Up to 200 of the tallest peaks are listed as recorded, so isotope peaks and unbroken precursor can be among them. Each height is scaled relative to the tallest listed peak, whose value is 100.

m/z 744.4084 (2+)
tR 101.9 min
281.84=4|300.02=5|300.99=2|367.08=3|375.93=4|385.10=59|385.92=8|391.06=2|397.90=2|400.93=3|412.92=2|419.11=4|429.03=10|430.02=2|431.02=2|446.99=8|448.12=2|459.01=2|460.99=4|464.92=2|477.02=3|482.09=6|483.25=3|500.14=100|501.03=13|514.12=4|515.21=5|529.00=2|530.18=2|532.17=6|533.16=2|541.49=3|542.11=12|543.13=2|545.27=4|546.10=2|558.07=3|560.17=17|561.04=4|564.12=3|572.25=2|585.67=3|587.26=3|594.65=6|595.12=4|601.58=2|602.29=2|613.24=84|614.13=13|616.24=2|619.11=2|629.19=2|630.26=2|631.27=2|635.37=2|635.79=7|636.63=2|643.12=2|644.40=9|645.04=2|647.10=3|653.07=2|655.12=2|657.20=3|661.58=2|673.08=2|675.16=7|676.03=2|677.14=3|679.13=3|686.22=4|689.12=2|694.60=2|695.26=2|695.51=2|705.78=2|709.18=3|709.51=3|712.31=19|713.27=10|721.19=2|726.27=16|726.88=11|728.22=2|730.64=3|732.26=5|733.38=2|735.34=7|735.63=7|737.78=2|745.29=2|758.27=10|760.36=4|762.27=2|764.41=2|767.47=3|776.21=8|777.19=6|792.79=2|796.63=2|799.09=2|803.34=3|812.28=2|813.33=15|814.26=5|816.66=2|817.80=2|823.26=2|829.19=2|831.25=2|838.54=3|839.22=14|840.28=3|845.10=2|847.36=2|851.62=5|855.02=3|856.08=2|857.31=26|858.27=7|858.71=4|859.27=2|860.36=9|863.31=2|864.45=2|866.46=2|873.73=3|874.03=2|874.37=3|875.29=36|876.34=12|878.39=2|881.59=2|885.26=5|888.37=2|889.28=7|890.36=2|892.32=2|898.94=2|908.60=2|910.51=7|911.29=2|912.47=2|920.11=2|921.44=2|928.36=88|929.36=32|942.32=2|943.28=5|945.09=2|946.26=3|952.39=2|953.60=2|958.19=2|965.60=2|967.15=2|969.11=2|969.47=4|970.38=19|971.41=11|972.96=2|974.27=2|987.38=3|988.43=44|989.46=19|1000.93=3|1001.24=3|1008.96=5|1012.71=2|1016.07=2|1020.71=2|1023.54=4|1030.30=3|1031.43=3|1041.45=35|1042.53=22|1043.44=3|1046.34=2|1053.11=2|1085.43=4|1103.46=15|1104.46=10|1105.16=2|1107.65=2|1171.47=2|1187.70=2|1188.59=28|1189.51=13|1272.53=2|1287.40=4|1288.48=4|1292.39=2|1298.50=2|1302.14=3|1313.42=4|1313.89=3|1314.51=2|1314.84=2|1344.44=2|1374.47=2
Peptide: EAVFIDTVLDPLR
Confidence: near certain
Modified residues: none; Elemental formula: C68H110N16O21; Order taken from the database: E1-A2, P11-R13
Assigned peaks: 500.14 [y4], 928.36 [y8], 613.24 [y5], 385.10 [y3], 988.43 [b9], 875.29 [b8], 1041.45 [y9], 929.36 [y8 isotope], 1188.59 [y10], 857.31 [b8-H2O], 1042.53 [y9 isotope], 970.38 [b9-H2O], 712.31 [y6], 989.46 [b9 isotope], 560.17 [b5], 813.33 [y7], 1103.46 [b10], 1189.51 [y10 isotope], 614.13 [y5 isotope], 501.03 [y4 isotope], 542.11 [b5-H2O], 876.34 [b8 isotope], 971.41 [b9-H2O isotope], 713.27 [y6 isotope], 758.27 [b7-H2O], 1104.46 [b10 isotope], 429.03 [b4-H2O], 644.40 [y11++], 446.99 [b4], 776.21 [b7], 385.92 [y3 isotope], 858.27 [b8-H2O isotope], 675.16 [b6], 532.17 [a5], 814.26 [y7 isotope], 300.02 [b3], 561.04 [b5 isotope], 419.11 [a4], 1085.43 [b10-H2O], 657.20 [b6-H2O], 367.08 [y3-H2O], 695.26 [y6-NH3], 1171.47 [y10-NH3], 676.03 [b6 isotope], 430.02 [b4-H2O isotope], 448.12 [b4 isotope], 543.13 [b5-H2O isotope]

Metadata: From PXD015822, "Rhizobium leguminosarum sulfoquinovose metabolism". The sample comes from Rhizobium cf. leguminosarum. Conditions of this sample: material: whole cell lysate; treatment: sulfoquinovose. The peptides result from digestion with trypsin. Acquired on LTQ Orbitrap Elite with CID. Fragment m/z values are accurate only to about 0.5.